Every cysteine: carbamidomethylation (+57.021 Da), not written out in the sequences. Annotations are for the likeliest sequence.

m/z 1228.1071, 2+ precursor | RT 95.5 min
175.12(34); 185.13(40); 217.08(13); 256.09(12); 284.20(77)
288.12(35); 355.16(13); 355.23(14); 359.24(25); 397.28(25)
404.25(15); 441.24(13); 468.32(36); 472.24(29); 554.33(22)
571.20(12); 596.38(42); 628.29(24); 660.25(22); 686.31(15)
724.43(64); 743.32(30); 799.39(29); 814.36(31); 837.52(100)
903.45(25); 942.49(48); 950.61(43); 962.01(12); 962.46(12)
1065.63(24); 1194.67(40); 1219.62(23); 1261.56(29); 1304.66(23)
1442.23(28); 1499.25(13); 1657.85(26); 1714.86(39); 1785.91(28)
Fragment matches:
185.13 → b2
217.08 → internal SE
284.20 → b3
288.12 → internal ASE
355.23 → internal QLL
397.28 → b4
441.24 → internal IAQQ
468.32 → b5
596.38 → b6
724.43 → b7
837.52 → b8
950.61 → b9
1065.63 → b10
1194.67 → b11
1261.56 → y14
Top candidate: ALVIAQQLLDEPASSVADDASEAAA
Posterior probability: 90%
Modifications: none; Formula: C104H171N27O41; Precursor error: -5.3 ppm; Explained intensity: 50%; Residues whose order the peaks leave open: A1-L2, P12-A25

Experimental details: Biological source: Myxococcus xanthus DK 1622. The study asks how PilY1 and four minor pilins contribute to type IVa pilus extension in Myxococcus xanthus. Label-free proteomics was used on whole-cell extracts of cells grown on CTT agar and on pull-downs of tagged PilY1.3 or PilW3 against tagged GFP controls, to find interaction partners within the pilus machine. Conditions of this sample: strain: DK1622 derivative. Digestion of the proteins employed trypsin. The experiment used Q Exactive as its mass spectrometer.